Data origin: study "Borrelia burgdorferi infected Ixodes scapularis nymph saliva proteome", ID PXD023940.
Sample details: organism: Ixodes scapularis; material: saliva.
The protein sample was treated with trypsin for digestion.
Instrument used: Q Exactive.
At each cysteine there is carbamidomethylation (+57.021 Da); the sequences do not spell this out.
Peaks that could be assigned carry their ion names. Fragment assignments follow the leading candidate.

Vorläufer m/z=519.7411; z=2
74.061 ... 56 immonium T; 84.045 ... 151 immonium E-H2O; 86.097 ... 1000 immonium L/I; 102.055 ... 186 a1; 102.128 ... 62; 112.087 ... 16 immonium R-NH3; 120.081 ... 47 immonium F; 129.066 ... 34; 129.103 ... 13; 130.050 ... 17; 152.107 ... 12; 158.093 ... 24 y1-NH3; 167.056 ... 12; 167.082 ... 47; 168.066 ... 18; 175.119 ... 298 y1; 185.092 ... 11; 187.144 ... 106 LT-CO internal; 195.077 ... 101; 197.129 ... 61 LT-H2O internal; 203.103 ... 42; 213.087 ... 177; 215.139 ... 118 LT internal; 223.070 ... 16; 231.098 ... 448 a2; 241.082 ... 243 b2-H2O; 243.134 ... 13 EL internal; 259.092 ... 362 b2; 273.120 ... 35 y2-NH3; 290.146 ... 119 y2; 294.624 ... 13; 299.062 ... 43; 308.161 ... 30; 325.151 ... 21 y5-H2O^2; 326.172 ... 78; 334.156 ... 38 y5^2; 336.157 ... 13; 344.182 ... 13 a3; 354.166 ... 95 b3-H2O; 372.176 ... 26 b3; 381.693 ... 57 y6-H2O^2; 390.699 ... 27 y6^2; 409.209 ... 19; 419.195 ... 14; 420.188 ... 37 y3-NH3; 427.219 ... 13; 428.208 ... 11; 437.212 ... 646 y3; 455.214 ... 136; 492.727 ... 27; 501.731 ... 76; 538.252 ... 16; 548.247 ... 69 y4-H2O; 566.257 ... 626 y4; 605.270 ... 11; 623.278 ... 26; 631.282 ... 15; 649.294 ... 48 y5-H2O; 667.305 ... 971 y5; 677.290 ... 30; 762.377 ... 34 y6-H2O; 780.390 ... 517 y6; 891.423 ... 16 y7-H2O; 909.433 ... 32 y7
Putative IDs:
1. EELTEFDR [0.99]
Modified residues: none
Elemental formula: C44H67N11O18
Intensity explained: 85%
Cleavages seen: 7 of 7
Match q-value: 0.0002
Neutral mass: 1037.468 Da
Residues the ladder does not order: none